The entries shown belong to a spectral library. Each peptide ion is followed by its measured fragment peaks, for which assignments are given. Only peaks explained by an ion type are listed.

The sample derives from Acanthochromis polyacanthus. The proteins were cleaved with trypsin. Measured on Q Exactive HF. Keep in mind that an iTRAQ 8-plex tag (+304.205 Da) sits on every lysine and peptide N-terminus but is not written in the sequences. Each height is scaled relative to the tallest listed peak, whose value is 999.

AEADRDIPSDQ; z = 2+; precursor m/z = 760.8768
130.050	172	y1-17
147.077	291	y1
262.104	316	y2
305.210	308	cleaved tag
376.247	689	b1
446.189	999	y4
481.744	250	b6^2+
505.291	282	b2
559.275	221	y5
687.840	302	b10^2+
691.356	246	b4
830.395	299	y7
945.451	308	b6-17
962.482	387	b6
1016.460	221	y9
1075.562	200	b7
1145.515	255	y10
Certainty: 0.99

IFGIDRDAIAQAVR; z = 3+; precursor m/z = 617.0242
101.071	79	immonium Q
112.087	164	immonium R-17
158.092	219	y1-17
175.119	999	y1
257.161	59	y2-17
274.187	48	y2
305.210	219	cleaved tag
329.201	51	y6^2+
345.224	56	y3
390.297	51	a1
418.293	454	b1
544.319	247	y5
622.383	390	b3
657.407	85	y6
728.440	202	y7
843.468	80	y8
850.501	50	b5
1097.565	49	y10-17
Certainty: 0.99

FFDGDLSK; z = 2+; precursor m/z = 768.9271
424.283	366	a1
451.318	782	y1
452.275	999	b1
538.348	314	y2
571.352	163	a2
599.349	174	b2
651.431	268	y3
714.369	438	b3
823.480	317	y5
886.424	427	b5
999.516	139	b6
1085.588	235	y7
1086.555	268	b7
Certainty: 0.99

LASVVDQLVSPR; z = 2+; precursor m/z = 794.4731
101.072	73	immonium Q
158.094	65	y1-17
175.119	392	y1
255.145	194	y2-17
272.173	224	y2
305.210	346	cleaved tag
342.179	87	y3-17
359.206	235	y3
390.300	227	a1
418.293	999	b1
489.330	343	b2
558.352	67	b3-18
576.361	181	b3
682.392	63	y6-17
699.413	818	y6
774.503	76	b5
814.440	81	y7
889.520	175	b6
913.513	242	y8
1012.565	141	y9
1017.581	70	b7
1099.600	328	y10
1170.650	810	y11
Certainty: 0.99